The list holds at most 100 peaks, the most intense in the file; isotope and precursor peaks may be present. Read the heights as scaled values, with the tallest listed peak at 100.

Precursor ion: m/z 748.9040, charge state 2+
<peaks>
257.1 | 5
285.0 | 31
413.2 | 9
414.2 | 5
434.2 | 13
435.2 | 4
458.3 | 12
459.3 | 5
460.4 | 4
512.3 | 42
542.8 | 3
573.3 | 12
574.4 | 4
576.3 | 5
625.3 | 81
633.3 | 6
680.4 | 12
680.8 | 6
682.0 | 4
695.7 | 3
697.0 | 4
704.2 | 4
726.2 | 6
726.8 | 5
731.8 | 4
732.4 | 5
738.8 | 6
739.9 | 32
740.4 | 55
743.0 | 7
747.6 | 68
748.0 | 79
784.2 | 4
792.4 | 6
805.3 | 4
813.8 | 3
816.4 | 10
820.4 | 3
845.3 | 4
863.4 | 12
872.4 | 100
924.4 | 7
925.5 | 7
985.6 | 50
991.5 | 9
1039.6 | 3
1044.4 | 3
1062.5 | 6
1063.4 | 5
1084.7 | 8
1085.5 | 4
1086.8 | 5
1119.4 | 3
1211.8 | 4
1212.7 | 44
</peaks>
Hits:
1) HFGAVIPSDDIVAR - 0.99
Mods: none
Molecular formula: C67H105N19O20
Theoretical neutral mass: 1495.7783 Da
Error: +10.1 ppm
Explained intensity: 53%
Cleavages seen: 7 of 13
Protein match: Nickel transport complex protein, NikM subunit, transmembrane (dsmv_2470, S7TRW9)
Position in protein: 26-39
Observed mass: 1495.793 Da
Peptide ends: one end was not made by the enzyme
Order not shown by the fragments: G3-A4, P7-D9, I11-R14
Fragment matches:
458.3,y4
573.3,y5
872.4,y8
985.6,y9
1084.7,y10
542.8,y10^2
1212.7,y12
680.4,y13^2
285.0,b2
413.2,b4
512.3,b5
625.3,b6
924.4,b9
257.1,a2
739.9,precursor-18^2
574.4,y5 13C

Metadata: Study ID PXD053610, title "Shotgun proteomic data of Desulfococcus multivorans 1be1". The sample was sourced from Desulfococcus multivorans DSM 2059. Sample conditions: strain: 1be1 (DSM 2059); material: cells; extract: whole-cell lysate, tryptic digest (soluble proteins, shotgun). Protease: trypsin. Instrument of acquisition: Bruker Daltonics amaZon series. Fragment m/z values are accurate only to about 0.5.